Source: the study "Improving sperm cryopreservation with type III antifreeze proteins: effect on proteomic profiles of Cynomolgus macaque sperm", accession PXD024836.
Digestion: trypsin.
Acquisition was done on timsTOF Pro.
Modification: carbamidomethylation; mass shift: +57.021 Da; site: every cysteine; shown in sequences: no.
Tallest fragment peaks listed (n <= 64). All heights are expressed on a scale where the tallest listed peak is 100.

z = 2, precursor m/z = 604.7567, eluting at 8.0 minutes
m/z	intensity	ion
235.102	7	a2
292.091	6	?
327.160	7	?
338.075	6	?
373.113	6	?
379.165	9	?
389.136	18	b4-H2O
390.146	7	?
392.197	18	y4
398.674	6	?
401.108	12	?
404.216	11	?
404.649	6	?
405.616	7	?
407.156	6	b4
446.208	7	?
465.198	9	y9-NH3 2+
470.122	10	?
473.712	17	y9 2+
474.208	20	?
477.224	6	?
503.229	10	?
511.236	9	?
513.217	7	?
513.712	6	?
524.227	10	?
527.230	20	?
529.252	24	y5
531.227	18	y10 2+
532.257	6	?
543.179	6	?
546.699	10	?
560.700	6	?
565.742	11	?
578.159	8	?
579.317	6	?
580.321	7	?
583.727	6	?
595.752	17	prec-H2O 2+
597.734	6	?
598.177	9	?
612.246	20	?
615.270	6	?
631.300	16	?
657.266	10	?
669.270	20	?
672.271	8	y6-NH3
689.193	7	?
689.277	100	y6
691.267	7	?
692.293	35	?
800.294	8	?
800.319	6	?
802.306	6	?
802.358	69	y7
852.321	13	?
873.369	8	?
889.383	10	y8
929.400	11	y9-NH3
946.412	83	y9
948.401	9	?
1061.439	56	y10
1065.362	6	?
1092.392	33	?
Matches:
1. FDGSICHGGMK: secure, 99%
Modified residues: only the fixed ones
Formula: C50H77N15O16S2
Precursor mass error: -10.4 ppm
Matched intensity: 50%
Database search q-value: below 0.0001
Precursor neutral mass: 1207.499 Da
Residues the ladder does not order: G8-K11